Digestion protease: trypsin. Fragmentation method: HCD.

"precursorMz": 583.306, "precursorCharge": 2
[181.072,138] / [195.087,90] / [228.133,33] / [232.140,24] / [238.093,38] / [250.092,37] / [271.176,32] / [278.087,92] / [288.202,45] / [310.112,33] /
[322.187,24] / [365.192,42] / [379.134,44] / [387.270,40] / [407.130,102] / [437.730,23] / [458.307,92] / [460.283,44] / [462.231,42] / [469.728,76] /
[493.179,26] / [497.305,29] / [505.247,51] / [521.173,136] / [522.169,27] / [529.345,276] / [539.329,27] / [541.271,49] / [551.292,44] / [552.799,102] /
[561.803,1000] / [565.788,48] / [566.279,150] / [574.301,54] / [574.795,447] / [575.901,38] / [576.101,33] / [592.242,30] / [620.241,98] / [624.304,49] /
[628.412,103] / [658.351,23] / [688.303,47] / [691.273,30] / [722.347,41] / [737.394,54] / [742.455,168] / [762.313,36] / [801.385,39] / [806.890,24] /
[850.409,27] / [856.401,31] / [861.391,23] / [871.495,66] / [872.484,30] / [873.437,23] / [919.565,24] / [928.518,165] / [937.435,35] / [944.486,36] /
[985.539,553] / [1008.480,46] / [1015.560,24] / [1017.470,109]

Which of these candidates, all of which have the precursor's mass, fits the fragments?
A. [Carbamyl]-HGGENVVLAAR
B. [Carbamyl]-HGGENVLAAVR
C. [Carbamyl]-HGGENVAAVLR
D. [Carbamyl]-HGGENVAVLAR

Select C ([Carbamyl]-HGGENVAAVLR). Looking at matched b and y ions, we get 8 for A, 8 for B, 11 for C and 9 for D.

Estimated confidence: very high
Annotation: {"985.54": "y10", "574.80": "precursor-NH3²⁺", "529.35": "y5", "742.46": "y7", "928.52": "y9", "181.07": "b1", "521.17": "b5-NH3", "628.41": "y6", "620.24": "b6-NH3", "458.31": "y4", "871.50": "y8", "574.30": "precursor-H2O²⁺", "288.20": "y2", "387.27": "y3", "238.09": "b2", "762.31": "b8-NH3", "271.18": "y2-NH3", "691.27": "b7-NH3"}